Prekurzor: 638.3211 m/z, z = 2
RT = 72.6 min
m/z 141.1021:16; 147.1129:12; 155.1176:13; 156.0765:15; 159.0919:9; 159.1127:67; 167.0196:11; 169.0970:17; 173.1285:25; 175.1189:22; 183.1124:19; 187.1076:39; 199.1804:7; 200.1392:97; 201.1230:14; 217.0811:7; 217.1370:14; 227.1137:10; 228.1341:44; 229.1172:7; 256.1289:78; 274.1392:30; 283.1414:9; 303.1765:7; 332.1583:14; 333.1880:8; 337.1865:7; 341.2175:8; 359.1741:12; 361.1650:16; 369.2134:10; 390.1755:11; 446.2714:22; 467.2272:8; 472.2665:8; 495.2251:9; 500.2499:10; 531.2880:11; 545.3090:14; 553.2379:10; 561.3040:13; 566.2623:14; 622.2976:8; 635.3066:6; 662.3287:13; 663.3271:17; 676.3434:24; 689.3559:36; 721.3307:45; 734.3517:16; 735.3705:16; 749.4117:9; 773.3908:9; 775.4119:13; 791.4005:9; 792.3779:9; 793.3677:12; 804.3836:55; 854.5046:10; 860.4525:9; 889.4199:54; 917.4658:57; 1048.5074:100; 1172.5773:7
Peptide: NIMLDQDITGR (confidence 0.99)
Modifications: none
Molecular formula: C52H90N16O19S
Mass error: -1.0 ppm
Explained intensity: 35%
Bonds covered: 8 of 10
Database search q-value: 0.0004
Annotation: 1048.5074 y9 | 200.1392 a2 | 917.4658 y8 | 804.3836 y7 | 228.1341 b2 | 689.3559 y6 | 446.2714 y4 | 175.1189 y1 | 561.3040 y5 | 359.1741 b3 | 333.1880 y3

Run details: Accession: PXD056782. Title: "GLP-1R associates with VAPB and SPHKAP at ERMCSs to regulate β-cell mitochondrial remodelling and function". The biological material was derived from Rattus norvegicus. Sample conditions: material: beta cell line (insulinoma cells); extract: anti-FLAG co-immunoprecipitate, on-bead tryptic digest. The digest was prepared with trypsin. Acquired on Q Exactive with HCD.